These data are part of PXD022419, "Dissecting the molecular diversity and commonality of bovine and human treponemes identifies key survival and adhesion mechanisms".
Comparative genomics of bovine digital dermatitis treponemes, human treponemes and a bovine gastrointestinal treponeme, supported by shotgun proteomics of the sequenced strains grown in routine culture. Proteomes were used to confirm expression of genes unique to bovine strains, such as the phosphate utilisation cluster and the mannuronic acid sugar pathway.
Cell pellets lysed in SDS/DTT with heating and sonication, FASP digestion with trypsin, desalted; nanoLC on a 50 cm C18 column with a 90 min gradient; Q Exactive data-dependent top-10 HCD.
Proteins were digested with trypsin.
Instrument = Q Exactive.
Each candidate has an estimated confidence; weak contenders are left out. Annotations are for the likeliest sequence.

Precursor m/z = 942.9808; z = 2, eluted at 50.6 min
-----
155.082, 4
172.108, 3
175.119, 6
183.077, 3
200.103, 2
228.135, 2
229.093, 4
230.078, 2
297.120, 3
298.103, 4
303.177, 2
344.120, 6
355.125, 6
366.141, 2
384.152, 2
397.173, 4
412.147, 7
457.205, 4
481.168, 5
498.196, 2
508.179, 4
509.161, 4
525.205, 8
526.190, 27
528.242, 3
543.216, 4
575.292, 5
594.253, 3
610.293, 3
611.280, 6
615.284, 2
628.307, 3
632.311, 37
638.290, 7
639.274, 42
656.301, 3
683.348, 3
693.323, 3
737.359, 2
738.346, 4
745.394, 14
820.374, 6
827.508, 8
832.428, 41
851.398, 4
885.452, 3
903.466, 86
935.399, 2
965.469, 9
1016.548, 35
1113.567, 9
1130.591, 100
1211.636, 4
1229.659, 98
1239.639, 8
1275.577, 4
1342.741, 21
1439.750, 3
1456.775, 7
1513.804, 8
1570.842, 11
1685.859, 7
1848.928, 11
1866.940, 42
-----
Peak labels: 172.108 [a2], 175.119 [y1], 183.077 [b2-NH3], 200.103 [b2], 228.135 [internal-NI], 229.093 [internal-GGN], 230.078 [internal-DGG], 297.120 [b3-H2O], 298.103 [b3-NH3], 303.177 [y3], 344.120 [internal-DGGN], 355.125 [b4-NH3], 412.147 [b5-NH3], 525.205 [b6-H2O], 526.190 [b6-NH3], 543.216 [b6], 575.292 [y6], 615.284 [y7-NH3], 628.307 [a7], 632.311 [y7], 638.290 [b7-H2O], 639.274 [b7-NH3], 656.301 [b7], 737.359 [b8-H2O], 738.346 [b8-NH3], 745.394 [y8], 832.428 [y9], 851.398 [b9-H2O], 885.452 [y10-H2O], 903.466 [y10], 965.469 [b10-NH3], 1016.548 [y11], 1113.567 [y12-NH3], 1130.591 [y12], 1229.659 [y13], 1342.741 [y14], 1439.750 [y15-NH3], 1456.775 [y15], 1513.804 [y16], 1570.842 [y17], 1685.859 [y18]
What it could be:
1) QADGGNIVNIASIGGTNGAR	confident, 99%
Monoisotopic mass: 1883.9450 Da | Precursor error: +1.1 ppm | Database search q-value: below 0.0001 | Protein match: Oxidoreductase, short chain dehydrogenase/reductase family protein (FUT82_04375, A0A0B7GW07) | Residues: 132-151 | Observed mass: 1883.947 Da | Order not shown by the fragments: Q1-A2, G15-N17, G18-A19